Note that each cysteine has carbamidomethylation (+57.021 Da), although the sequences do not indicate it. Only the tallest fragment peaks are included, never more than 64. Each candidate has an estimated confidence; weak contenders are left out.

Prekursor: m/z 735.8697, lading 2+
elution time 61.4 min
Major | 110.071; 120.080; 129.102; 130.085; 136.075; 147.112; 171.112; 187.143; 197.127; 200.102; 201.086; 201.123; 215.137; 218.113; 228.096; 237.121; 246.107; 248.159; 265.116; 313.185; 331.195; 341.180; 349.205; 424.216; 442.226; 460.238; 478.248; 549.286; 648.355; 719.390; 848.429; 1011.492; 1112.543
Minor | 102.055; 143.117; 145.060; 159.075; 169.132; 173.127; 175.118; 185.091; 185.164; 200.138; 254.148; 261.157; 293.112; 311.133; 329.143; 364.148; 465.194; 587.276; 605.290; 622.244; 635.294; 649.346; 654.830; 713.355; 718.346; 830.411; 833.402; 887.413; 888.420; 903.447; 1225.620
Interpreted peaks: 102.055 [imm(E)]; 129.102 [y1-H2O]; 130.085 [y1-NH3]; 136.075 [imm(Y)]; 143.117 [int. AV-CO]; 145.060 [b2]; 147.112 [y1]; 159.075 [int. GT]; 171.112 [int. AV]; 187.143 [int. TL-CO]; 197.127 [int. TL-H2O]; 201.086 [int. EA]; 215.137 [int. TL]; 218.113 [a3]; 228.096 [b3-H2O]; 237.121 [int. TY-CO]; 246.107 [b3]; 248.159 [y2]; 265.116 [int. TY]; 293.112 [int. YE]; 331.195 [y3-H2O]; 341.180 [b4-H2O]; 349.205 [y3]; 364.148 [int. YEA]; 442.226 [b5-H2O]; 460.238 [b5]; 465.194 [int. TYEA]; 478.248 [y4]; 549.286 [y5]; 605.290 [b6-H2O]; 648.355 [y6]; 654.830 [y12-H2O 2+]; 719.390 [y7]; 848.429 [y8]; 1011.492 [y9]; 1112.543 [y10]; 1225.620 [y11]
Potential peptides:
1. SGTLTYEAVAQ(deam)TTK (99%)
Modifications: deamidation on Q11; Matched intensity: 76%; Backbone bonds with an ion: 12 of 13; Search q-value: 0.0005; Order taken from the database: S1-G2

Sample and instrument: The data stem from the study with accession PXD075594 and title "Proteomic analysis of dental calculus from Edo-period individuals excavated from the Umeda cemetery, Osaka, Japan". Sample details: organism: Homo sapiens; material: dental calculus (archaeological). Proteolysis was carried out with trypsin. The measurements used Q Exactive Plus as the mass spectrometer and HCD for fragmentation.